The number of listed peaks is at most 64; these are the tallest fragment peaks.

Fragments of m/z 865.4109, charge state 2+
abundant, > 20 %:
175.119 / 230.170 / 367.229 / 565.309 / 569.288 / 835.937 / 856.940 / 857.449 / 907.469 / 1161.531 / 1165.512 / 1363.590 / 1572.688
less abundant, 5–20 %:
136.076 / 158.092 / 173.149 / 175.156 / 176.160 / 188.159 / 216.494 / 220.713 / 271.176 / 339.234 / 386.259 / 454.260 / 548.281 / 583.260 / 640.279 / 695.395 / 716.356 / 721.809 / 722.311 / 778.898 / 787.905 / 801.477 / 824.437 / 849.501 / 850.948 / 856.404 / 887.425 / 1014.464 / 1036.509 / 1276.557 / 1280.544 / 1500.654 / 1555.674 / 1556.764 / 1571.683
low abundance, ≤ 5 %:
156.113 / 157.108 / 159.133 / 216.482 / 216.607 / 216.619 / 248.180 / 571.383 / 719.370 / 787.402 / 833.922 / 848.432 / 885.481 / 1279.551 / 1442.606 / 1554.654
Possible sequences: {"(tmt)-HSDFGNYDNYIR": 0.99}
Modifications: a TMT 6/10/11-plex tag on the N-terminus | Theoretical neutral mass: 1728.8059 Da | Share of listed intensity explained: 60% | Backbone bonds with an ion: 9 of 11 | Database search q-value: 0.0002 | Neutral mass: 1728.807 Da | Order taken from the database: G5-N6, Y7-D8
Ions assigned: 175.119 y1, 565.309 y4, 1014.464 y8, 1161.531 y9, 1276.557 y10, 1363.590 y11, 367.229 b1, 454.260 b2, 569.288 b3, 716.356 b4, 887.425 b6, 1165.512 b8, 583.260 b8 2+, 1279.551 b9, 640.279 b9 2+, 1442.606 b10, 721.809 b10 2+, 157.108 y1-H2O, 158.092 y1-NH3, 271.176 y2-NH3, 548.281 y4-NH3, 339.234 a1, 856.404 prec-H2O 2+, 136.076 imm Y, 230.170 tag ion, 722.311 b10 2+ 13C, 1280.544 b9 13C

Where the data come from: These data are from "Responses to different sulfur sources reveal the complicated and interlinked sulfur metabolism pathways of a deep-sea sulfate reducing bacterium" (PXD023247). Organism: Oceanidesulfovibrio marinus. Sample conditions: run type: fraction series; strain: CS1; material: cells. Proteins were cut into peptides with trypsin. Mass spectrometer: Q Exactive Plus. Fragmentation method: HCD.